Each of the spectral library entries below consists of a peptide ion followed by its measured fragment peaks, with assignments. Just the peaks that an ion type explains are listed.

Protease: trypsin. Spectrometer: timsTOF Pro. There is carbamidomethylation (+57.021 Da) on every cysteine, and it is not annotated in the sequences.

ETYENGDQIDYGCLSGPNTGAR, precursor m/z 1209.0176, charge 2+
404.225 1 y4
615.317 4 y6
637.253 2 b5
672.341 7 y7
759.372 8 y8
791.275 2 b7-18
809.286 2 b7
872.460 1 y9
937.357 2 b8
1032.485 2 y10
1050.433 1 b9
1089.494 3 y11
1093.982 1 y20^2
1252.563 1 y12
1367.600 4 y13
2417.025 100 prec
Confidence: 99%

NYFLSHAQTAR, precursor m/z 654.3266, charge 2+
278.112 10 b2
425.180 31 b3
546.295 36 y5
645.815 15 prec-17^2
666.330 6 y6-17
683.353 39 y6
770.387 100 y7
883.469 66 y8
1030.540 83 y9
Confidence: 99%

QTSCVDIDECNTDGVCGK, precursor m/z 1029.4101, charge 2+
364.162 3 y3
462.166 2 internal-SCVD
477.170 1 b4
520.254 2 y5
558.232 1 b5-18
559.216 2 b5-17
576.241 3 b5
635.283 4 y6
673.254 1 b6-18
674.242 6 b6-17
691.269 4 b6
736.323 3 y7
787.323 4 b7-17
804.353 2 b7
850.371 3 y8
919.379 3 b8
1139.444 2 y10
1237.450 1 y11-17
1254.464 6 y11
1482.582 2 y13
1828.713 4 y16
2057.810 100 prec
Confidence: 99%